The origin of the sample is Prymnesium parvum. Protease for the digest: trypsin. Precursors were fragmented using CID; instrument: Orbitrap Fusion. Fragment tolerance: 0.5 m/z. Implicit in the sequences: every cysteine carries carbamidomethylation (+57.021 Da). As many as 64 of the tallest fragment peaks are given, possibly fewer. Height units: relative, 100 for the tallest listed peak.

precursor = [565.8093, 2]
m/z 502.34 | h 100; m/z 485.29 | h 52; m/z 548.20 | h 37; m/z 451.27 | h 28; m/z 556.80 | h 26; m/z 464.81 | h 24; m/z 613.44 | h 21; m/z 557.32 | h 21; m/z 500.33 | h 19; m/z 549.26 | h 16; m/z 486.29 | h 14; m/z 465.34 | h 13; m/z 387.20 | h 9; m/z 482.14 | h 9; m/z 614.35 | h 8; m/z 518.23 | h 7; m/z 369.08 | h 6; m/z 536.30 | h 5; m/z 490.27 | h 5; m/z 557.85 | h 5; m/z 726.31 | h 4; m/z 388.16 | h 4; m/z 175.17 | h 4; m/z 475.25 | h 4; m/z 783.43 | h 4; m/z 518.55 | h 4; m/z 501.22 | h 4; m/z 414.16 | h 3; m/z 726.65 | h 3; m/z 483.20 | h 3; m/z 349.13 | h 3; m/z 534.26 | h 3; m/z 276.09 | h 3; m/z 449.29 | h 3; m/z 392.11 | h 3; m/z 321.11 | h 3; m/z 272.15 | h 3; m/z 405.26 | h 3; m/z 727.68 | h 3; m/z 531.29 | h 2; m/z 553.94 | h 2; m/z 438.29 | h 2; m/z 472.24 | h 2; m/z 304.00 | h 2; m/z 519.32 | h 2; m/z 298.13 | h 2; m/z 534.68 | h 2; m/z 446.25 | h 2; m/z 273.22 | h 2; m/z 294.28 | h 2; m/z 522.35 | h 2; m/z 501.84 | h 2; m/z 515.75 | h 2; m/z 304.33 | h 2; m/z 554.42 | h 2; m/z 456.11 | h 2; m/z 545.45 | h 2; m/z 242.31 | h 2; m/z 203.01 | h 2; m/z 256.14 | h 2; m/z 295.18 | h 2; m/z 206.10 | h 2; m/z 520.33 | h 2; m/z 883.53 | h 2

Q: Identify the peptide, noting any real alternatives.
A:
#1 SDTTLKPGGVR (confident)

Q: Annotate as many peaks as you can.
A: 203.01 is b2; 276.09 is a3; 304.00 is b3; 387.20 is b4-H2O; 464.81 is y9(2+); 485.29 is y5; 486.29 is y5 13C; 500.33 is b5-H2O; 501.22 is b5-H2O 13C; 518.23 is b5; 556.80 is prec-H2O(2+); 613.44 is y6; 614.35 is y6 13C; 783.43 is b8-NH3

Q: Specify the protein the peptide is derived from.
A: Acetoacetate--CoA ligase (AB1Y20_007478, A0AB34IV47), residues 574 to 584.

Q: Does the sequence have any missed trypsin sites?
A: No missed cleavages.